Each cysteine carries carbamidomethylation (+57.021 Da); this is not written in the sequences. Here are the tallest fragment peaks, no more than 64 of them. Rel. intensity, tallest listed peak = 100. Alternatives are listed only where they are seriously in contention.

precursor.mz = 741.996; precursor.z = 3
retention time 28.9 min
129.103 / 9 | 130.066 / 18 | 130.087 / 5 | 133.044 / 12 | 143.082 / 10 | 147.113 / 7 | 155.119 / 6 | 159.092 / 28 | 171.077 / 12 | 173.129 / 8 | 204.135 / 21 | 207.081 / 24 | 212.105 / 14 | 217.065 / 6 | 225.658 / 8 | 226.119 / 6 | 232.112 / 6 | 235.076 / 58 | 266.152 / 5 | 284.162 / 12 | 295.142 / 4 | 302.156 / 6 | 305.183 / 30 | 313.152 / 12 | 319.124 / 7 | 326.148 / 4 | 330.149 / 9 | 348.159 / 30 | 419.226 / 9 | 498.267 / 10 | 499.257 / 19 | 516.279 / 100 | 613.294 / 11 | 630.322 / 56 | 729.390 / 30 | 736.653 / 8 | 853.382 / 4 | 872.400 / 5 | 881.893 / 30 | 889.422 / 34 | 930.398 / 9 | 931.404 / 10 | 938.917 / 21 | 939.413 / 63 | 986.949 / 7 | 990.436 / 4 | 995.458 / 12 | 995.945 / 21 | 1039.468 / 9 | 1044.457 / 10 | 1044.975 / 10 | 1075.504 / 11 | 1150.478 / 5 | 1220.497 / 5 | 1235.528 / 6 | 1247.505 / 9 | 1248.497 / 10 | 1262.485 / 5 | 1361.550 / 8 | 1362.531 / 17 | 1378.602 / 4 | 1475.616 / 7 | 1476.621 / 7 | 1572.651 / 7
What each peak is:
- y1-H2O, 129.103
- y1-NH3, 130.087
- immonium C(cam), 133.044
- y1, 147.113
- immonium W, 159.092
- b2-CH4SO, 171.077
- y2, 204.135
- a2, 207.081
- int(NP), 212.105
- b2-H2O, 217.065
- b2, 235.076
- b3-CH4SO, 284.162
- int(PNT-H2O), 295.142
- y3, 305.183
- int(PNT), 313.152
- int(NPN), 326.148
- b3-H2O, 330.149
- b3, 348.159
- y4, 419.226
- y5-H2O, 498.267
- y5-NH3, 499.257
- y5, 516.279
- y6-NH3, 613.294
- y6, 630.322
- y7, 729.390
- y14²⁺, 853.382
- y8-NH3, 872.400
- y15²⁺, 881.893
- y8, 889.422
- y16-NH3²⁺, 930.398
- y16²⁺, 938.917
- y17-NH3²⁺, 986.949
- y17²⁺, 995.458
- y9, 1075.504
- y10, 1235.528
Possible peptides:
  M[Oxidation]SLNGQRGECWCVNPNTGK (99%)
Modified residues: oxidation on M1; Formula: C89H142N30O31S3; Share of listed intensity explained: 69%; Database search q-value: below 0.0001; Source protein: Insulin-like growth factor-binding protein 2 (IGFBP2, P18065); Position in protein: 274-292; Neutral mass: 2222.966 Da; Stretches of unproven order: M1-S2, Q6-E9

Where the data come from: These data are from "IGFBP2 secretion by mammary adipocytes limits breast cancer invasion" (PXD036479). The sample originates from Homo sapiens. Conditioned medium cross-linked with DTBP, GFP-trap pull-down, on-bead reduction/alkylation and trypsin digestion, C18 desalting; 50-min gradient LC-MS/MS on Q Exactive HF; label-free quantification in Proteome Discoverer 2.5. Sample details: material: conditioned medium; extract: GFP-trap immunoprecipitation after DTBP cross-linking. Digestion was done with trypsin. Which instrument and fragmentation? Q Exactive HF and HCD.